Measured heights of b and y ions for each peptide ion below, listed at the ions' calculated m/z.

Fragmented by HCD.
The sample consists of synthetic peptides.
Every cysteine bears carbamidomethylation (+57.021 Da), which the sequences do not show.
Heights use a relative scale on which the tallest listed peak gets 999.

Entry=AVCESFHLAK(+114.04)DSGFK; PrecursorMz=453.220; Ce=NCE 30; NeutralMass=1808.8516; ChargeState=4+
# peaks
147.113 509 "y1",
171.113 769 "b2",
294.181 180 "y2",
351.203 240 "y3",
398.203 60 "y6²⁺",
433.722 40 "y7²⁺",
438.235 999 "y4",
450.898 50 "y11³⁺",
490.264 140 "y8²⁺",
547.256 490 "y13³⁺",
553.262 699 "y5",
558.793 559 "y9²⁺",
632.328 210 "y10²⁺",
675.844 939 "y11²⁺",
730.335 50 "b12²⁺",
740.365 549 "y12²⁺",
795.400 330 "y6",
820.380 310 "y13²⁺",
866.437 719 "y7",
979.521 360 "y8",
1116.580 60 "y9"

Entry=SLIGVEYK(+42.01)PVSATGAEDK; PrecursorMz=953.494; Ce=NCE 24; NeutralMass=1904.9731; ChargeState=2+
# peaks
201.123 80 "b2",
262.140 20 "y2",
314.207 40 "b3",
371.229 110 "b4",
391.182 40 "y3",
470.297 120 "b5",
519.241 30 "y5",
599.340 90 "b6",
620.289 70 "y6",
654.328 20 "y12²⁺",
691.326 50 "y7",
762.403 50 "b7",
768.383 30 "y14²⁺",
778.358 150 "y8",
796.894 70 "y15²⁺",
853.436 160 "y16²⁺",
877.426 10 "y9",
932.509 180 "b8",
974.479 999 "y10",
1029.562 10 "b9",
1128.630 40 "b10",
1144.584 240 "y11",
1215.662 10 "b11",
1307.648 270 "y12",
1387.747 10 "b13",
1436.690 340 "y13",
1535.759 40 "y14",
1592.780 120 "y15"

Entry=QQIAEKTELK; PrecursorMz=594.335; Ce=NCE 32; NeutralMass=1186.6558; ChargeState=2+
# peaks
147.113 390 "y1",
257.124 330 "b2",
260.197 549 "y2",
370.208 70 "b3",
389.239 70 "y3",
409.735 110 "y7²⁺",
466.277 190 "y8²⁺",
490.287 240 "y4",
521.282 130 "b9²⁺",
530.306 40 "y9²⁺",
618.382 360 "y5",
747.425 420 "y6",
818.462 999 "y7",
928.473 50 "b8",
931.546 849 "y8",
1041.557 40 "b9",
1059.604 40 "y9"

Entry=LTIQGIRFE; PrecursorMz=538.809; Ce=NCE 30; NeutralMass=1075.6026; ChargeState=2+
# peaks
148.060 140 "y1",
215.139 480 "b2",
295.129 60 "y2",
375.201 110 "y6²⁺",
431.743 100 "y7²⁺",
451.230 160 "y3",
456.282 40 "b4",
482.267 40 "y8²⁺",
564.314 100 "y4",
621.336 999 "y5",
749.394 839 "y6",
782.488 40 "b7",
862.478 609 "y7",
963.526 240 "y8"

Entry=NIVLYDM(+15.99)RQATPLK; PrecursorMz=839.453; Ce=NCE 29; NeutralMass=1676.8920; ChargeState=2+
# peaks
147.113 270 "y1",
228.134 689 "b2",
327.203 749 "b3",
357.250 999 "y3",
440.287 150 "b4",
458.297 120 "y4",
480.768 40 "y8²⁺",
529.334 30 "y5",
610.808 60 "b10²⁺",
676.356 160 "y11²⁺",
725.890 280 "y12²⁺",
813.494 40 "y7",
960.530 170 "y8",
1075.556 120 "y9",
1220.609 100 "b10",
1238.620 230 "y10",
1321.657 490 "b11",
1351.704 230 "y11",
1450.772 110 "y12"

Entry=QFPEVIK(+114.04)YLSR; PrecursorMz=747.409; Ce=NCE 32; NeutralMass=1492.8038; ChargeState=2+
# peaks
175.119 70 "y1",
262.151 100 "y2",
276.134 90 "b2",
373.187 10 "b3",
375.235 50 "y3",
447.264 10 "y6²⁺",
496.798 20 "y7²⁺",
538.298 180 "y4",
561.319 10 "y8²⁺",
609.846 619 "y9²⁺",
683.380 40 "y10²⁺",
780.436 300 "y5",
893.520 390 "y6",
992.589 280 "y7",
1121.631 150 "y8",
1218.684 999 "y9",
1365.753 10 "y10"

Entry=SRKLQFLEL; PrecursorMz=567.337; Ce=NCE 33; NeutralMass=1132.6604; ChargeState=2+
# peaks
132.102 377 "y1",
244.140 283 "b2",
261.145 94 "y2",
307.193 75 "b5²⁺",
374.229 57 "y3",
380.727 358 "b6²⁺",
437.269 434 "b7²⁺",
485.319 264 "b4",
501.790 547 "b8²⁺",
613.378 980 "b5",
760.446 792 "b6",
873.531 999 "b7",
1002.573 452 "b8"

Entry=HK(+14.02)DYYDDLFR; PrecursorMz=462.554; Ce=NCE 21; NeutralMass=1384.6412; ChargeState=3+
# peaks
175.119 50 "y1",
198.106 50 "b3²⁺",
218.139 20 "y3²⁺",
275.653 20 "y4²⁺",
279.637 80 "b4²⁺",
280.177 10 "b2",
322.187 250 "y2",
333.166 50 "y5²⁺",
361.169 340 "b5²⁺",
395.204 50 "b3",
414.698 40 "y6²⁺",
418.682 999 "b6²⁺",
435.271 330 "y3",
476.196 719 "b7²⁺",
532.738 150 "b8²⁺",
550.298 549 "y4",
558.267 100 "b4",
606.272 30 "b9²⁺",
624.798 120 "y9²⁺",
665.325 619 "y5",
721.330 90 "b5",
828.389 50 "y6",
836.357 40 "b6",
951.384 80 "b7"

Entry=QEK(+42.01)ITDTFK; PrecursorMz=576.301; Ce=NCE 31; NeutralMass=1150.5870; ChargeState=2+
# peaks
147.113 250 "y1",
258.108 90 "b2",
294.181 190 "y2",
395.229 320 "y3",
428.214 90 "b3",
447.750 130 "y7²⁺",
510.256 180 "y4",
541.298 10 "b4",
611.304 999 "y5",
724.388 639 "y6",
894.493 290 "y7",
1023.536 70 "y8"